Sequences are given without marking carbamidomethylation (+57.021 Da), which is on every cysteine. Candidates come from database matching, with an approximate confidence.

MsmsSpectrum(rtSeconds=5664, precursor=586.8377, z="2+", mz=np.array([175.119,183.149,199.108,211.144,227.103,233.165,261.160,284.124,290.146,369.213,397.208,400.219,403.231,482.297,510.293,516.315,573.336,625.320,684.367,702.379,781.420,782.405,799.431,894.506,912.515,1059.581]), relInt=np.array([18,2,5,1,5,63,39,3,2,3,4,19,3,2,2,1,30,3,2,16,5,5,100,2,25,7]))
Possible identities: unknown
Neutral mass: 1171.661 Da

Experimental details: Derived from Cajanus cajan. Conditions of this sample: material: leaf. Digestion of the proteins employed trypsin. The spectra were recorded on Q Exactive HF.